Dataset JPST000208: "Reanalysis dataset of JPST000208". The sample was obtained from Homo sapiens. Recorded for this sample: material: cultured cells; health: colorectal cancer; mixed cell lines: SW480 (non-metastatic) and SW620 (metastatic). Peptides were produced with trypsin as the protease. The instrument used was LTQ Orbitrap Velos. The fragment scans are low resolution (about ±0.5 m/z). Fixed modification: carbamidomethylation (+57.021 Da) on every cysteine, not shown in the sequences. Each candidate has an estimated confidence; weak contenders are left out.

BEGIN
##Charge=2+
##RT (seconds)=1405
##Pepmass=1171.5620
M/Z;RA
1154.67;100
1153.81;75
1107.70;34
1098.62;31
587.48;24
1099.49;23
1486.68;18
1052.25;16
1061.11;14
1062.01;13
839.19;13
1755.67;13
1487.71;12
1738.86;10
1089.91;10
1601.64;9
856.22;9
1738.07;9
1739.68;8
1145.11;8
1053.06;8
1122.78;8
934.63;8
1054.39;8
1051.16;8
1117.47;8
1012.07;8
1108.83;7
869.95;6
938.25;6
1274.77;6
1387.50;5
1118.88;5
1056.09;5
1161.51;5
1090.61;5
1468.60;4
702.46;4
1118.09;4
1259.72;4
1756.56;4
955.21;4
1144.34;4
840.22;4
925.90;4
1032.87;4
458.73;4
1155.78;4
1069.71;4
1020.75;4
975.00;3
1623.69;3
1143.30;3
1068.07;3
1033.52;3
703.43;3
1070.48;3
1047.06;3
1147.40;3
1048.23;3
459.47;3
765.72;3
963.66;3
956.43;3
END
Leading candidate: CGQEEHDVLLSNEEDRKVGK
Match confidence: firm
Not ruled out: none close
Molecular formula: C95H156N30O37S; Theoretical neutral mass: 2341.0968 Da; Precursor error: +5.4 ppm; Intensity explained: 31%; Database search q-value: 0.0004; From protein: Testin (TES, Q9UGI8); Residues: 46-65; Taxon: Homo sapiens; Observed mass: 2341.109 Da; Order not fixed by the main ion series: C1-E4, S11-E14, R16-G19
Identified fragments: 587.48 = y5, 702.46 = y6, 839.19 = b7-NH3, 840.22 = b7-NH3 M+1, 856.22 = b7, 934.63 = y16²⁺, 938.25 = b8-NH3, 955.21 = b8, 1061.11 = b18-H2O²⁺, 1098.62 = b19²⁺, 1161.51 = y10, 1274.77 = y11, 1486.68 = y13, 1487.71 = y13 M+1, 1601.64 = y14, 1623.69 = b14-NH3, 1738.86 = y15, 1739.68 = y15 M+1, 1755.67 = b15, 1756.56 = b15 M+1